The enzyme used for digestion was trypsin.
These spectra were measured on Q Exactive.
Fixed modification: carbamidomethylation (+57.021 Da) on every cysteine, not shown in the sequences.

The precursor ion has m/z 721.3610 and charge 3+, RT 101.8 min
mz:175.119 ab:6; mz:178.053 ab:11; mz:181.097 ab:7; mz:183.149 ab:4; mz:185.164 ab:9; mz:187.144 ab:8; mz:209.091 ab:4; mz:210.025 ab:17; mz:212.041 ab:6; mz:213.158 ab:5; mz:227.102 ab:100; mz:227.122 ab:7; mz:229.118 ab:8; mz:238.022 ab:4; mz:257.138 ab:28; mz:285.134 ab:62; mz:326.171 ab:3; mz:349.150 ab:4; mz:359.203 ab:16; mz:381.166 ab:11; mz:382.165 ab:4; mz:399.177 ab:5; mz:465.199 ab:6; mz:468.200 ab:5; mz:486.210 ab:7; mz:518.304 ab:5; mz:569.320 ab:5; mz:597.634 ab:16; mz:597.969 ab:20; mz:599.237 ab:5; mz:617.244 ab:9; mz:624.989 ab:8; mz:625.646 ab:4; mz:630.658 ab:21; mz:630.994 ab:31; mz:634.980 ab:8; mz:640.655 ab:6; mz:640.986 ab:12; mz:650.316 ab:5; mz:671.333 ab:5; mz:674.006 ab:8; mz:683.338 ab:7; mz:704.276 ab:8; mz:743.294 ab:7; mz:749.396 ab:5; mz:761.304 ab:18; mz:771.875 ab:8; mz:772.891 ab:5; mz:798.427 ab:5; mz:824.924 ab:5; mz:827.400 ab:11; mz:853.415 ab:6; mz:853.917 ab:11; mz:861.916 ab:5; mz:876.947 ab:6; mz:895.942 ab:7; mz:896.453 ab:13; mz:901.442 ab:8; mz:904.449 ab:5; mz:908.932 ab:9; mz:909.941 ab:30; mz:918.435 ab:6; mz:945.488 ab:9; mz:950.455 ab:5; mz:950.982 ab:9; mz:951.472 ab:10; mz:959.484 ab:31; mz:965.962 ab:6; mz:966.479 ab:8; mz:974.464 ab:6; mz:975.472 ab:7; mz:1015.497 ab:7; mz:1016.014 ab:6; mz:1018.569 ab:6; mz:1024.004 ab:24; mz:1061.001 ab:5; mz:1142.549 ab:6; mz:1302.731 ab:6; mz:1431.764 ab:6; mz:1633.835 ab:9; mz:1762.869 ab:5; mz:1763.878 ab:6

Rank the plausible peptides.
1) HFNSMSGPATLRKDYLVEP (99%)

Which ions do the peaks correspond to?
185.164: internal LV-CO | 213.158: internal LV | 227.102: y2-H2O | 229.118: internal VE | 257.138: a2 | 285.134: b2 | 326.171: y3-H2O | 349.150: internal FNS | 381.166: b3-H2O | 399.177: b3 | 465.199: b9(2+) | 468.200: b4-H2O | 486.210: b4 | 599.237: b5-H2O | 617.244: b5 | 650.316: b12(2+) | 704.276: b6 | 743.294: b7-H2O | 761.304: b7 | 771.875: b14(2+) | 853.415: b15(2+) | 853.917: b15(2+) iso1 | 901.442: b16-NH3(2+) | 909.941: b16(2+) | 950.982: b17-NH3(2+) | 959.484: b17(2+) | 1015.497: b18-NH3(2+) | 1024.004: b18(2+) | 1763.878: y16